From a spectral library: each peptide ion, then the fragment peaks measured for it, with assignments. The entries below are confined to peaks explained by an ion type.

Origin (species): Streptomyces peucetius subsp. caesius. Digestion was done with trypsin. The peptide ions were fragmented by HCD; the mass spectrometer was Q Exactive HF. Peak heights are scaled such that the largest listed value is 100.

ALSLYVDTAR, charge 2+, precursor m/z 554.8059
86.10  100 immonium L/I
112.09  2 immonium R-NH3
136.08  33 immonium Y
155.08  4 int TA-H2O
157.13  75 a2
158.09  4 y1-NH3
173.09  6 int TA
173.13  33 int LS-CO
175.12  20 y1
183.11  5 int LS-H2O
185.13  41 b2
201.12  15 int LS
235.14  7 int YV-CO
246.16  4 y2
254.15  27 b3-H2O
263.14  3 int YV
272.16  17 b3
346.17  3 int SLY-H2O
347.20  28 y3
364.19  6 int SLY
367.23  5 b4-H2O
462.23  18 y4
561.30  34 y5
724.36  62 y6
837.45  14 y7
924.48  37 y8
Conf.: 0.99

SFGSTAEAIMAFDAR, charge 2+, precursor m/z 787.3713
120.08  28 immonium F
158.09  4 y1-NH3
173.09  4 int TA
175.12  23 y1
201.09  7 int AE
205.10  4 int FG
207.11  85 a2
229.13  4 y2-NH3
235.11  32 b2
246.16  100 y2
274.12  5 b3-H2O
292.13  23 b3
334.14  4 int AFD
361.18  7 y3
508.25  8 y4
533.23  5 b6-H2O
579.29  19 y5
710.33  45 y6
733.32  5 b8-H2O
823.41  34 y7
894.45  49 y8
1005.48  5 y9-H2O
1023.49  42 y9
1094.53  35 y10
1195.58  21 y11
1282.62  8 y12
1339.63  26 y13
Conf.: 0.99

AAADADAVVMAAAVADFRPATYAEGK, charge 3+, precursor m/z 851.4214
186.12  19 a3
187.07  47 int AD
199.14  16 int VV
204.13  57 y2
214.12  41 b3
231.12  18 int VM
242.15  18 int AAV
258.11  100 int AAD
274.12  28 int MAA
286.14  37 int DAV
302.10  23 int DAD
302.15  21 int VMA
311.13  19 b4-H2O
313.19  24 int AAAV
315.17  20 y3-H2O
329.14  74 b4
333.18  21 y3
345.16  24 int MAAA
357.18  23 int ADAV
373.14  47 int ADAD
373.19  20 int VMAA
400.18  22 b5
404.21  22 y4
497.20  17 b6-H2O
515.21  25 b6
570.29  20 y10(2+)
586.25  21 b7
783.89  18 y15(2+)
784.40  24 y15(2+) isotope
819.43  34 y16(2+)
836.42  24 y8
884.94  45 y17(2+)
934.47  59 y18(2+)
984.00  17 y19(2+)
1139.59  80 y10
1254.62  31 y11
1325.65  73 y12
1424.72  42 y13
1495.76  42 y14
1566.80  45 y15
1637.83  30 y16
1768.86  22 y17
Conf.: 0.99